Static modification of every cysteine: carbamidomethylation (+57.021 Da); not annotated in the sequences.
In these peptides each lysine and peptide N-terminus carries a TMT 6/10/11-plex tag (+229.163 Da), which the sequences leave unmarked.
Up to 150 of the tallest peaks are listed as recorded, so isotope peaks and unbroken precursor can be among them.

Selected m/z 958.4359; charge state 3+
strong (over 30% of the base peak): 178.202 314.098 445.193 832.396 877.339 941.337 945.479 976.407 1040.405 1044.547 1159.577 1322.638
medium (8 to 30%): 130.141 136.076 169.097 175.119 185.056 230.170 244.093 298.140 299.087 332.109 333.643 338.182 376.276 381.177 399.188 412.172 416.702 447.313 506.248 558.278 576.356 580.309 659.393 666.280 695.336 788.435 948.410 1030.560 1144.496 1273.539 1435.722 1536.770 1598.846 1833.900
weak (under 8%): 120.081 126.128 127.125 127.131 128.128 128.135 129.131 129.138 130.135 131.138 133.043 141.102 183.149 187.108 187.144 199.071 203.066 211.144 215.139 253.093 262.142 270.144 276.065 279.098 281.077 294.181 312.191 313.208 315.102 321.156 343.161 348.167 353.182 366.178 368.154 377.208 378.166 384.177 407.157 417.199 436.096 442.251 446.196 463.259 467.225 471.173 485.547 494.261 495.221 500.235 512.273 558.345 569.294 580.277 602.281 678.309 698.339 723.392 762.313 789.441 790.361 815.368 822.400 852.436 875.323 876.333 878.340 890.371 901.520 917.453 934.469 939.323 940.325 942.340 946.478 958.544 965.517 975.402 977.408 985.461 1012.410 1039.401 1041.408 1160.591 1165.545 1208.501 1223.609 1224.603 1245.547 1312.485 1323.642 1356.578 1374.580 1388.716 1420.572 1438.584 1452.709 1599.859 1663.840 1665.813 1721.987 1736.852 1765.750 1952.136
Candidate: M(+15.99)ECCDVPAETLYDVLHDIEYR - 99%
Molecular formula: C120[13C]4H190N29[15N]O42S3 | Theoretical neutral mass: 2872.2921 Da | Share of listed intensity explained: 60% | Bond coverage: 19 of 20 | Taxon: Mus musculus
Identified fragments:
tag reporter 126.128
tag reporter 127.125
tag reporter 127.131
tag reporter 128.128
tag reporter 128.135
tag reporter 129.131
tag reporter 129.138
tag reporter 130.135
tag reporter 130.141
tag reporter 131.138
imm. C(cam) 133.043
imm. Y 136.076
int(PA-CO) 141.102
int(PA) 169.097
y1 175.119
int(TL-CO) 187.144
int(TL) 215.139
tag ion 230.170
int(HD) 253.093
int(CD) 276.065
int(YD) 279.098
int(PAE) 298.140
y2-NH3 321.156
y2 338.182
int(LHD) 366.178
b1 377.208
int(YDV) 378.166
int(PAET) 399.188
y6++ 416.702
y6++ M+1 417.199
int(CCD) 436.096
b2-CH4SO 442.251
y3 467.225
int(HDIE) 495.221
b2 506.248
int(PAETL) 512.273
y4 580.309
b3-CH4SO 602.281
b3 666.280
y5-NH3 678.309
y5 695.336
b4-CH4SO 762.313
y6-NH3 815.368
y6 832.396
b5-CH4SO 877.339
b5-CH4SO M+1 878.340
y15++ 917.453
b5 941.337
b5 M+1 942.340
y7 945.479
y7 M+1 946.478
b6-CH4SO 976.407
b6-CH4SO M+1 977.408
a6 1012.410
b6 1040.405
b6 M+1 1041.408
y8 1044.547
b8-CH4SO 1144.496
y9 1159.577
b8 1208.501
b9-CH4SO 1273.539
y10 1322.638
y10 M+1 1323.642
b10-CH4SO 1374.580
b10-H2O 1420.572
y11 1435.722
b10 1438.584
y12 1536.770
y13 1665.813
y14 1736.852
y15 1833.900

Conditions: Organism of origin: Mus musculus. Sample details: run type: fraction series; material: liver; genotype: Hlcs floxed; time: 24 h fasted; tmt mix: eGFP-injected control and iCre-injected Hlcs liver knockout; fraction: 21. Protease used: trypsin. MS2 spectra: HCD, acquired on Orbitrap Fusion Lumos.